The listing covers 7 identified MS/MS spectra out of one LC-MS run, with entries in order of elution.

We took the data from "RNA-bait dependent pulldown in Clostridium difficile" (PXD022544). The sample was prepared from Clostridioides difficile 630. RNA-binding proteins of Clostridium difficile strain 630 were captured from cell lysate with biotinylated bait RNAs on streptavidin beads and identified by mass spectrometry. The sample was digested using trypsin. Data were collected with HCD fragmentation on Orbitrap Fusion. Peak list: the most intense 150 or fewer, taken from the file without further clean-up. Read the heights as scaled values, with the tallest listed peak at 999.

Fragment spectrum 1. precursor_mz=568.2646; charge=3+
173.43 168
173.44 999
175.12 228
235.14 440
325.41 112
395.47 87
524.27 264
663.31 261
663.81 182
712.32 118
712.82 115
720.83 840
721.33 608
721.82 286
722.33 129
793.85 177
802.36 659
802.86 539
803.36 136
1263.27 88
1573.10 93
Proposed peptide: VYDYDRTDNSGNKR
How sure: highly likely
Other contenders: none in contention
Backbone bonds with an ion: 5 of 13
Marked peaks: 175.12 -> y1, 235.14 -> a2, 524.27 -> y9++, 663.31 -> y11++, 663.81 -> y11++ M+1, 720.83 -> y12++, 721.33 -> y12++ M+1, 721.82 -> y12++ M+2, 722.33 -> y12++ M+3, 793.85 -> y13-NH3++, 802.36 -> y13++, 802.86 -> y13++ M+1, 803.36 -> y13++ M+2

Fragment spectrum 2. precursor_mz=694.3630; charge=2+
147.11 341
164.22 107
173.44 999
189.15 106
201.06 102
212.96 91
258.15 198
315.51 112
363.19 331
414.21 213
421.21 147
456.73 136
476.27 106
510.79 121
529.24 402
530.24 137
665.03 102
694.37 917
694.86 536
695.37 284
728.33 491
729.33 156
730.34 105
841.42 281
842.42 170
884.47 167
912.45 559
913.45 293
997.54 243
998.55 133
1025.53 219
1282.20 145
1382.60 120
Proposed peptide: RAADDAAGLAISEK
How sure: almost certain
Other contenders: none in contention
Backbone bonds with an ion: 7 of 13
Marked peaks: 147.11 -> y1, 258.15 -> y2-H2O, 363.19 -> y3, 414.21 -> b4, 421.21 -> b9++, 456.73 -> b10++, 476.27 -> y4, 529.24 -> b5, 530.24 -> b5 M+1, 694.37 -> prec++, 728.33 -> b8, 841.42 -> b9, 842.42 -> b9 M+1, 912.45 -> b10, 913.45 -> b10 M+1, 1025.53 -> b11

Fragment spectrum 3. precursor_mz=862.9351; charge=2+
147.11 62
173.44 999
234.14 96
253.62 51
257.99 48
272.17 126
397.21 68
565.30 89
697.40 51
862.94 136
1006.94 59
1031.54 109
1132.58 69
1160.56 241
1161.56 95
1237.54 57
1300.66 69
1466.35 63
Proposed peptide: ANERYQGLVEPAYSK
How sure: highly likely
Other contenders: none in contention
Backbone bonds with an ion: 5 of 14
Marked peaks: 147.11 -> y1, 234.14 -> y2, 397.21 -> y3, 565.30 -> y5, 1031.54 -> b9, 1132.58 -> a10, 1160.56 -> b10, 1161.56 -> b10 M+1

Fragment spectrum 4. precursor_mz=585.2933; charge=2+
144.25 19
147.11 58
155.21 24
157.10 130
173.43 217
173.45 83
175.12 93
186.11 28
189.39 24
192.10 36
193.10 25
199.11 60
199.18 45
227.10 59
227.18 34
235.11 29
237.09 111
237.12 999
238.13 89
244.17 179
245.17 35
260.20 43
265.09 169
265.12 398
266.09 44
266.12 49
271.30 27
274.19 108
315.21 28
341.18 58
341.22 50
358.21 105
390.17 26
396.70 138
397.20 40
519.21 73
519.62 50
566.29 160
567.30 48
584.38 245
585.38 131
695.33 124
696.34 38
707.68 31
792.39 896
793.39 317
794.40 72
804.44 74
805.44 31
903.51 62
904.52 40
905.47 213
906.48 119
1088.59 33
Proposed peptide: TYLPEYEVR
How sure: almost certain
Other contenders: none in contention
Backbone bonds with an ion: 6 of 8
Marked peaks: 175.12 -> y1, 199.11 -> internal PE-CO, 227.10 -> internal PE, 237.12 -> a2, 238.13 -> a2 M+1, 265.12 -> b2, 266.12 -> b2 M+1, 274.19 -> y2, 390.17 -> internal PEY, 396.70 -> y6++, 397.20 -> y6++ M+1, 519.21 -> internal PEYE, 566.29 -> y4, 567.30 -> y4 M+1, 695.33 -> y5, 696.34 -> y5 M+1, 792.39 -> y6, 793.39 -> y6 M+1, 794.40 -> y6 M+2, 905.47 -> y7

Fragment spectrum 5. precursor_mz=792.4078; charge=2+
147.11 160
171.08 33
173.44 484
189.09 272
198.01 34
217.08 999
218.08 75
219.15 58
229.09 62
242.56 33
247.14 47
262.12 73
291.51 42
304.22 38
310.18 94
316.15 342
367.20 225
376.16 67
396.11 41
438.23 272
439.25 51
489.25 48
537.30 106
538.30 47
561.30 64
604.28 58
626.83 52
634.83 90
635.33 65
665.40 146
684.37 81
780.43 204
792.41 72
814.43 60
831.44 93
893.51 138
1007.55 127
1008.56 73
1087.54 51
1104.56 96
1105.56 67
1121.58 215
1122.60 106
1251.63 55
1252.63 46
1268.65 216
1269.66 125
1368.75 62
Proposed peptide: SEVFNNLDKVAGYK
How sure: almost certain
Other contenders: none in contention
Backbone bonds with an ion: 12 of 13
Marked peaks: 147.11 -> y1, 189.09 -> a2, 217.08 -> b2, 218.08 -> b2 M+1, 219.15 -> internal VF-CO, 229.09 -> internal NN, 247.14 -> internal VF, 262.12 -> internal FN, 310.18 -> y2, 316.15 -> b3, 367.20 -> y3, 376.16 -> internal FNN, 438.23 -> y4, 489.25 -> internal FNNL, 537.30 -> y5, 538.30 -> y5 M+1, 561.30 -> y10++, 634.83 -> y11++, 635.33 -> y11++ M+1, 665.40 -> y6, 684.37 -> y12++, 780.43 -> y7, 792.41 -> prec++, 893.51 -> y8, 1007.55 -> y9, 1008.56 -> y9 M+1, 1104.56 -> y10-NH3, 1105.56 -> y10-NH3 M+1, 1121.58 -> y10, 1251.63 -> y11-NH3, 1252.63 -> y11-NH3 M+1, 1268.65 -> y11, 1269.66 -> y11 M+1

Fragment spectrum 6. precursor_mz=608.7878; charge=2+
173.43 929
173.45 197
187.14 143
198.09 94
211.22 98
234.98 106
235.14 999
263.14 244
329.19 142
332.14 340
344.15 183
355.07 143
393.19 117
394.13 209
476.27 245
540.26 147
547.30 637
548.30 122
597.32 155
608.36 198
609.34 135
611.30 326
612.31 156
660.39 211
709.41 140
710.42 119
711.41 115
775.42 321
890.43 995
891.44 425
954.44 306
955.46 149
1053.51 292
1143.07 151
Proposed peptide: VYDDIAFAM(+15.99)R
How sure: highly likely
Other contenders: none in contention
Backbone bonds with an ion: 3 of 9
Marked peaks: 235.14 -> a2, 263.14 -> b2, 329.19 -> y3-CH4SO, 344.15 -> internal DDI, 394.13 -> internal YDD, 476.27 -> y4-CH4SO, 540.26 -> y4, 547.30 -> y5-CH4SO, 548.30 -> y5-CH4SO M+1, 611.30 -> y5, 612.31 -> y5 M+1, 660.39 -> y6-CH4SO, 775.42 -> y7-CH4SO, 890.43 -> y8-CH4SO, 891.44 -> y8-CH4SO M+1, 954.44 -> y8

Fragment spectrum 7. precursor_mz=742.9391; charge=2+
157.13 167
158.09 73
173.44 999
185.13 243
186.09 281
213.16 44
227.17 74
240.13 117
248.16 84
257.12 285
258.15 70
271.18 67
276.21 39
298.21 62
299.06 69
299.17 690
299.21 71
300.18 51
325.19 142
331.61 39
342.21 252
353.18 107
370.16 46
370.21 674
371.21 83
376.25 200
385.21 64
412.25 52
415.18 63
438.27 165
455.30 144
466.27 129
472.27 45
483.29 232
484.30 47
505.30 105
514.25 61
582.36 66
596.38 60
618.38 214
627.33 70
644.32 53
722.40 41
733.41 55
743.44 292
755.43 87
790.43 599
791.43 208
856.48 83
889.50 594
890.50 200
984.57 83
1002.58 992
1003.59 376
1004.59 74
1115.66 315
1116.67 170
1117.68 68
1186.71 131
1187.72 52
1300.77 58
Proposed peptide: IANAILVGDIEKTK
How sure: almost certain
Other contenders: none in contention
Backbone bonds with an ion: 11 of 13
Marked peaks: 157.13 -> a2, 158.09 -> internal AN-CO, 185.13 -> b2, 186.09 -> internal AN, 213.16 -> internal LV, 227.17 -> internal IL, 240.13 -> internal EK-H2O, 248.16 -> y2, 257.12 -> internal ANA, 258.15 -> internal EK, 271.18 -> a3, 298.21 -> internal AIL, 299.17 -> b3, 300.18 -> b3 M+1, 342.21 -> a4, 353.18 -> b4-NH3, 370.21 -> b4, 371.21 -> b4 M+1, 376.25 -> y3, 385.21 -> internal LVGD, 412.25 -> internal NAIL, 415.18 -> internal GDIE, 455.30 -> a5, 466.27 -> b5-NH3, 472.27 -> internal IEKT, 483.29 -> b5, 484.30 -> b5 M+1, 505.30 -> y4, 596.38 -> b6, 618.38 -> y5, 733.41 -> y6, 790.43 -> y7, 791.43 -> y7 M+1, 889.50 -> y8, 890.50 -> y8 M+1, 984.57 -> y9-H2O, 1002.58 -> y9, 1003.59 -> y9 M+1, 1004.59 -> y9 M+2, 1115.66 -> y10, 1116.67 -> y10 M+1, 1117.68 -> y10 M+2, 1186.71 -> y11, 1187.72 -> y11 M+1, 1300.77 -> y12